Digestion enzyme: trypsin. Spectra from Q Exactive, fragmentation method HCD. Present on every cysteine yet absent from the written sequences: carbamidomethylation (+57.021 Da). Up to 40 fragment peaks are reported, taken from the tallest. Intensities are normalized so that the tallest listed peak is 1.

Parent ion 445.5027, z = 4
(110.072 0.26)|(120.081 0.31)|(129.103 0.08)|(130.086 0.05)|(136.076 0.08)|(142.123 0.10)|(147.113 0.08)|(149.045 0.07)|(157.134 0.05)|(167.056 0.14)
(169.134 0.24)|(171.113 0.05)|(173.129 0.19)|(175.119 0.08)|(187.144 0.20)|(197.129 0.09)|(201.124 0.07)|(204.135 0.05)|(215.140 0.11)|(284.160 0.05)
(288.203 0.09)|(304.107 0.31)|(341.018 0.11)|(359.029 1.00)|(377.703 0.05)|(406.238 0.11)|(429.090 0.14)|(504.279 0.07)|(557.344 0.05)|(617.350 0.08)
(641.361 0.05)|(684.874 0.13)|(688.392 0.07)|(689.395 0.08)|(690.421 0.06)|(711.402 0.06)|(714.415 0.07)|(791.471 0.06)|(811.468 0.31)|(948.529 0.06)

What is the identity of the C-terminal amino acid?
Arginine, written R.

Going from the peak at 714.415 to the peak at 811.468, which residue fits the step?
Gap 97.053: proline (P), residue mass 97.053.

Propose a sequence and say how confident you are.
ITPVSPVHHPPLSELR
Probability correct: 99%

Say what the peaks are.
175.119 y1 | 288.203 y2 | 504.279 y4 | 714.415 y6 | 811.468 y7 | 406.238 y7++ | 948.529 y8 | 641.361 y11++ | 684.874 y12++ | 215.140 b2 | 197.129 b2-H2O | 187.144 a2 | 284.160 internal-PVS | 110.072 Imm-H

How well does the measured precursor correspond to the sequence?
By calculation the m/z is 445.5033, which means an error of -1.2 ppm.

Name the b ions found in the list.
b2.